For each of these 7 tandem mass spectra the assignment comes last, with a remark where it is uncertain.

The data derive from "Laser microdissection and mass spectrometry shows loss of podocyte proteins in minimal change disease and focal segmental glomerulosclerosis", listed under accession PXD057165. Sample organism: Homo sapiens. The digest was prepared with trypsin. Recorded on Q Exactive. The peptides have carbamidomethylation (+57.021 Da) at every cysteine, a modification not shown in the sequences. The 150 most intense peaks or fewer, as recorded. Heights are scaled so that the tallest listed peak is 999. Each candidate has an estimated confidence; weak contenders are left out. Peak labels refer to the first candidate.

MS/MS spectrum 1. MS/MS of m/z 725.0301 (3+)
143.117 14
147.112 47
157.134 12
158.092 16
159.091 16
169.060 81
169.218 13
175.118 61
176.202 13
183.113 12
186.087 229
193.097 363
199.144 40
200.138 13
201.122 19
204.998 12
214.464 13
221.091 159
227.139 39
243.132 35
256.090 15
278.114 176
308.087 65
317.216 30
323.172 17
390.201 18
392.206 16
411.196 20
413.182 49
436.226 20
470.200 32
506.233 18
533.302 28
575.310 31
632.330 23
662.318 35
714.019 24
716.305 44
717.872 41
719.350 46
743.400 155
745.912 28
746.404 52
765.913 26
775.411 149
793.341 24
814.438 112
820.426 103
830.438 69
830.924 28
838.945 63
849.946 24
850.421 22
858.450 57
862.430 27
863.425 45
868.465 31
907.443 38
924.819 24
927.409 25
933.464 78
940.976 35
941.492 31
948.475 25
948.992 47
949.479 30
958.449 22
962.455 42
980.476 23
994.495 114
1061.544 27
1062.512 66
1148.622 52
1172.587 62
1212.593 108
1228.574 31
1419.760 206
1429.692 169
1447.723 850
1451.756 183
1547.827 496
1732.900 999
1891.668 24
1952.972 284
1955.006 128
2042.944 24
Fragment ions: nothing assigned
Interpretation: unknown

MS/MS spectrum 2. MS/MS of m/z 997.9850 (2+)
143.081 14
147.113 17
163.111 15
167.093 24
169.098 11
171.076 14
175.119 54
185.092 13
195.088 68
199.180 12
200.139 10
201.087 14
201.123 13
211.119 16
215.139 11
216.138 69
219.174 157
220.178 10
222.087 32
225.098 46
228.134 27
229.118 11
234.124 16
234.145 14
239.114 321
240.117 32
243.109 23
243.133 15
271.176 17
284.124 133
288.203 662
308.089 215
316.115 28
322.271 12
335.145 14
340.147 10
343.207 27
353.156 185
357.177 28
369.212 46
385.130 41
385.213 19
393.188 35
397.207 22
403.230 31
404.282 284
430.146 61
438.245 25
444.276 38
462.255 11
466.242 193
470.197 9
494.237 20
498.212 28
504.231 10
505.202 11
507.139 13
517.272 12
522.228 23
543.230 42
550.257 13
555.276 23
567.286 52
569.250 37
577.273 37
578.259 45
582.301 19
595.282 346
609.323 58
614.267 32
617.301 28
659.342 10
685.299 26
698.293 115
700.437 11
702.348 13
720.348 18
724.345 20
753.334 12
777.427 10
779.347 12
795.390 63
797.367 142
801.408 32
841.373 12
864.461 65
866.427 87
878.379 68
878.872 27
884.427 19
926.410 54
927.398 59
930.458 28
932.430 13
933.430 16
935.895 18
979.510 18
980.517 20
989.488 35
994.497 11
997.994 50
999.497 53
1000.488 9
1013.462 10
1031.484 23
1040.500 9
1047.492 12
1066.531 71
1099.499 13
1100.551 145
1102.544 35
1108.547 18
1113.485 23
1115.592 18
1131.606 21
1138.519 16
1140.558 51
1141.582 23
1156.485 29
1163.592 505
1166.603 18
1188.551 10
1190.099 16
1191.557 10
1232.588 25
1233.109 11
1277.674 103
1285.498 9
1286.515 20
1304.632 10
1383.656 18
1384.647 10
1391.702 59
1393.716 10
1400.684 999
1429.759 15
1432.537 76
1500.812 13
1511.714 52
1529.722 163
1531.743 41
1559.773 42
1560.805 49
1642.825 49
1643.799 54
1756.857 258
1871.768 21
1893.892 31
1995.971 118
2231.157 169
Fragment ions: 175.119 (y1), 200.139 (internal-NL-CO), 201.123 (internal-N(deam)L-CO), 211.119 (a2), 215.139 (internal-LE-CO), 228.134 (internal-NL), 229.118 (internal-N(deam)L), 239.114 (b2), 240.117 (b2 iso1), 243.133 (internal-LE), 271.176 (y2-NH3), 288.203 (y2), 335.145 (b3-H2O), 353.156 (b3), 357.177 (internal-NLE), 403.230 (y3), 438.245 (a4), 466.242 (b4), 494.237 (internal-HNLE), 517.272 (y4), 567.286 (a5), 577.273 (b5-H2O), 578.259 (b5-NH3), 595.282 (b5), 777.427 (y6), 864.461 (y7), 1113.485 (b9-H2O), 1140.558 (y9), 1383.656 (y11-NH3), 1384.647 (y11-NH3 iso1), 1400.684 (y11), 1511.714 (y12-H2O), 1529.722 (y12), 1642.825 (y13), 1756.857 (y14), 1893.892 (y15)
Interpretation: THNLEPYFESFINN(deam)LR
ID confidence: 99%
Matched intensity: 45%
Protein's organism: Homo sapiens
Residues whose order the peaks leave open: P6-Y7, F8-E9, F11-I12

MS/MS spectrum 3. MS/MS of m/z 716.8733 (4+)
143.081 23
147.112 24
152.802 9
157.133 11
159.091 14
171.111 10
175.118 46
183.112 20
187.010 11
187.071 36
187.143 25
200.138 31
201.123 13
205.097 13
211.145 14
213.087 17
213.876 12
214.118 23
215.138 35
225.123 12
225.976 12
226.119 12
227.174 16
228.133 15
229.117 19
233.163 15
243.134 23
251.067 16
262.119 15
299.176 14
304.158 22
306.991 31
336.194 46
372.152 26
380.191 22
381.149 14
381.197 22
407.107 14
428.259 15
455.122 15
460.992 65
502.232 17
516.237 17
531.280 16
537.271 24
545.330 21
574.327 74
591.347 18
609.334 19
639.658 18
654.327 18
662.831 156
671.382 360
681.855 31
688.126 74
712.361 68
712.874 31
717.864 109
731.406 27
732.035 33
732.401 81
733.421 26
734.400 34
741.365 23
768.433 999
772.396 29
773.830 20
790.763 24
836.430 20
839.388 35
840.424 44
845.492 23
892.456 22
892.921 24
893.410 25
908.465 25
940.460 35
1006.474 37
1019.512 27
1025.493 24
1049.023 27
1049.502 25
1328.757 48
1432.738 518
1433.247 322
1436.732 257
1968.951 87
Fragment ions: 143.081 (b2), 175.118 (y1), 187.143 (internal-TL-CO), 200.138 (internal-AK), 201.123 (internal-EV-CO), 214.118 (b3), 215.138 (internal-TL), 229.117 (internal-EV), 336.194 (y6++), 574.327 (y5), 591.347 (y11++), 671.382 (y6), 712.361 (p-H2O++++), 732.035 (b20+++), 733.421 (y13++), 768.433 (y7), 892.921 (b16++), 940.460 (b17-H2O++), 1049.023 (b19++), 1328.757 (y12), 1432.738 (p++), 1433.247 (p++ iso1), 1968.951 (b18)
Interpretation: AAATT(ph)PTKVYSEVHFTLAKPPSVVNR
ID confidence: 35%
Next best: AAATTPTKVY(ph)SEVHFTLAKPPSVVNR (prob. 25%); AAATTPTKVYS(ph)EVHFTLAKPPSVVNR (prob. 15%); AAAT(ph)TPTKVYSEVHFTLAKPPSVVNR (prob. 10%)
Too few site-determining ions to place the modification firmly.
Protein's organism: Homo sapiens

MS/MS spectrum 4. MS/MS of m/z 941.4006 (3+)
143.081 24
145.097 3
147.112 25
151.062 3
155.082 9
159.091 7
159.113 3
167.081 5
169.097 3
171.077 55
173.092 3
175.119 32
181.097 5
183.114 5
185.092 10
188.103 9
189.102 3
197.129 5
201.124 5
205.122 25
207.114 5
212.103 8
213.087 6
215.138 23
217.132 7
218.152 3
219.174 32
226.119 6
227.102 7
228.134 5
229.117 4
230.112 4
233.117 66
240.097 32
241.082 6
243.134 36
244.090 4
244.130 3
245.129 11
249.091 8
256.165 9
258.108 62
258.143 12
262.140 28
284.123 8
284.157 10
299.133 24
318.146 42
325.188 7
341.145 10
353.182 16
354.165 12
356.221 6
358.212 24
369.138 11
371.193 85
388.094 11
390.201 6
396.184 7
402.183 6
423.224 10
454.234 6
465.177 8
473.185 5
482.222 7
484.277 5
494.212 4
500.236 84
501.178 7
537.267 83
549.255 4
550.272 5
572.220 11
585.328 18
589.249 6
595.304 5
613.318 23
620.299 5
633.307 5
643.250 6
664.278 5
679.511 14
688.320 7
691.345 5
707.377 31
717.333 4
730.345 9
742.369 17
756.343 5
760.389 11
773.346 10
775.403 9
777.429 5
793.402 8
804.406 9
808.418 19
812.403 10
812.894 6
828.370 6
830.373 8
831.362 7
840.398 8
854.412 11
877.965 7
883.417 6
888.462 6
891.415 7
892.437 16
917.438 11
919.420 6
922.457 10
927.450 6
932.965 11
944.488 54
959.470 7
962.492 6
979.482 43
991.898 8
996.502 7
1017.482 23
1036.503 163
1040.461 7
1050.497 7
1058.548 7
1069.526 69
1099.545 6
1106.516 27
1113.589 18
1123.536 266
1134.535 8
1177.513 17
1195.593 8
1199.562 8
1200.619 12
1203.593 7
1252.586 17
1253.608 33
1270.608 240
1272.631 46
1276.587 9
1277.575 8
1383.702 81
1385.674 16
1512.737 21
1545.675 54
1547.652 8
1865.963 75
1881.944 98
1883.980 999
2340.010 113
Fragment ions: 147.112 (y1), 207.114 (a2), 244.130 (y2-H2O), 262.140 (y2), 318.146 (b3-H2O), 465.177 (b4-H2O), 500.236 (y8-H2O++), 589.249 (y9++), 620.299 (y5), 691.345 (y6), 773.346 (y13++), 830.373 (y14++), 840.398 (b7), 854.412 (y7), 991.898 (y16++), 1017.482 (y8), 1177.513 (y9), 1276.587 (y10), 1545.675 (y13), 2340.010 (y19)
Interpretation: FSTM(ox)PFLYCNPGDVCYYASRN(deam)DK
ID confidence: 75%
Next best: FSTMP(ox)FLYCNPGDVCYYASRN(deam)DK (prob. 10%)
Too few site-determining ions to place the modification firmly.
Protein's organism: Homo sapiens

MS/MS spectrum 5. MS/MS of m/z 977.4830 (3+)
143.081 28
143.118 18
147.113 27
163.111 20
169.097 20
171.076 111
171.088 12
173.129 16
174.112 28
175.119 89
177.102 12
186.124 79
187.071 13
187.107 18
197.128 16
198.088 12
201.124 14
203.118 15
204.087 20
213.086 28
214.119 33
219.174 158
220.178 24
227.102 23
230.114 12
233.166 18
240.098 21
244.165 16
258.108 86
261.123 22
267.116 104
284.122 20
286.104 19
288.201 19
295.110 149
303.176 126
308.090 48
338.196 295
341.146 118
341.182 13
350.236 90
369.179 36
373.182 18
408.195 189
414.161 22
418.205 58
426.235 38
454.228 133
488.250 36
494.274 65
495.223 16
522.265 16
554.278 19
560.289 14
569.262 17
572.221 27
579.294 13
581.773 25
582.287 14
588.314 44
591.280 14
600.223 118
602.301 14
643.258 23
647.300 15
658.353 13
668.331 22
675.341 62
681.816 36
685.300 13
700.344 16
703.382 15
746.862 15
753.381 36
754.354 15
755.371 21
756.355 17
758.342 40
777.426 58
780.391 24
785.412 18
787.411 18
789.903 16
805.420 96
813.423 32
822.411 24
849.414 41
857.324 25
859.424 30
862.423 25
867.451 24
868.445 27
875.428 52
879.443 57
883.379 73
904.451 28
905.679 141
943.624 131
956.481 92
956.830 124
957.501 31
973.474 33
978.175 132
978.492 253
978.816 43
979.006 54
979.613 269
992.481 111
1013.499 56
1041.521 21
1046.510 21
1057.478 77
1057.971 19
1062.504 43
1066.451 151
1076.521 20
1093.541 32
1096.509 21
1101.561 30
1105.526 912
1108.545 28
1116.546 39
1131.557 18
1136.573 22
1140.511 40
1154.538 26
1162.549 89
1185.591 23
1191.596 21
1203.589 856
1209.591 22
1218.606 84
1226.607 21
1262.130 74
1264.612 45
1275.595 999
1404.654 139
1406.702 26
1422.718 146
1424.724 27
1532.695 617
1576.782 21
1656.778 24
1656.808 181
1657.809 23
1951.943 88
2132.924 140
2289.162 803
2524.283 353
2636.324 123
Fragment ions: nothing assigned
Interpretation: unidentified

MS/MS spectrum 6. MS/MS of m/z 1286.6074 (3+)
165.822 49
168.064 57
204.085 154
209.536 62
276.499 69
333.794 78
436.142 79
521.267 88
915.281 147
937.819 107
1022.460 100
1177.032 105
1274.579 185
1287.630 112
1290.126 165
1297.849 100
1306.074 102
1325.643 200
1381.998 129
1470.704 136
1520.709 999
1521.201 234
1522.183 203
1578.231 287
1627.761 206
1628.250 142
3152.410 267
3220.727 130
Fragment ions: 1290.126 (y21++), 1325.643 (y22++), 1520.709 (y25++), 1521.201 (y25++ iso1), 1578.231 (b27++), 1627.761 (y27++), 1628.250 (y27++ iso1)
Interpretation: QEGSSLTLTCEAESSQDLEFQWLREETGQVLER at M+2
ID confidence: 60%

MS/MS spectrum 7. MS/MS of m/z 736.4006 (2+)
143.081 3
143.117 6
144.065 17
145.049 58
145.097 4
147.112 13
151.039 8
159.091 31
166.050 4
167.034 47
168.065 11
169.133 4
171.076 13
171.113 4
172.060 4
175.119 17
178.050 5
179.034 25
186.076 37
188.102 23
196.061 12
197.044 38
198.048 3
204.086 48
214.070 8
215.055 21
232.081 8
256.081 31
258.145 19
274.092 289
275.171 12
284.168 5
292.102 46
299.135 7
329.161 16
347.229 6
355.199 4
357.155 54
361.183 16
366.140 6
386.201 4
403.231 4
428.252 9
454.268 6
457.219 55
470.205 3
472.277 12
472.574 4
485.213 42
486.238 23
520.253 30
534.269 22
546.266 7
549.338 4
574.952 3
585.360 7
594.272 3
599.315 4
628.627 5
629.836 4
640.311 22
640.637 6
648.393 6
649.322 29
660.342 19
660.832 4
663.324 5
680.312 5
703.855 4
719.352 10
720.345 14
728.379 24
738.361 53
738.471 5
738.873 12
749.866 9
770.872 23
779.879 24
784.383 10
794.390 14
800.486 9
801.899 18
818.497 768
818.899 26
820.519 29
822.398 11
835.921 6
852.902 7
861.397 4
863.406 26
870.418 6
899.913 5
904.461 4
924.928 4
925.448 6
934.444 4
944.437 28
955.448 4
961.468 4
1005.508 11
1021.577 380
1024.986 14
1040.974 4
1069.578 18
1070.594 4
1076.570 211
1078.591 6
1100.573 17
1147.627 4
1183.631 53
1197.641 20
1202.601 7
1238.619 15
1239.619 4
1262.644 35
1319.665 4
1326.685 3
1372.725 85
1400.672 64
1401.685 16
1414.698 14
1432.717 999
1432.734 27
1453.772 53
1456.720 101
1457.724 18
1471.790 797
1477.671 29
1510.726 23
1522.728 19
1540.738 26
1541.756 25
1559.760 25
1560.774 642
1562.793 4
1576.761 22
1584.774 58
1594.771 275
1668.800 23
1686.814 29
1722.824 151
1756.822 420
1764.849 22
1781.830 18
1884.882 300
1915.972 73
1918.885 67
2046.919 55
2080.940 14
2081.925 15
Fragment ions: 147.112 (y1), 169.133 (a2), 258.145 (y2-NH3), 275.171 (y2), 386.201 (y3-NH3), 403.231 (y3), 534.269 (y4), 599.315 (b10++), 629.836 (y10-NH3++), 663.324 (y5), 904.461 (y7), 1005.508 (y8), 1069.578 (b9), 1147.627 (y9), 1197.641 (b10), 1372.725 (y11), 1471.790 (p)
Interpretation: VPQK(me)TIQEMQQK
ID confidence: 30%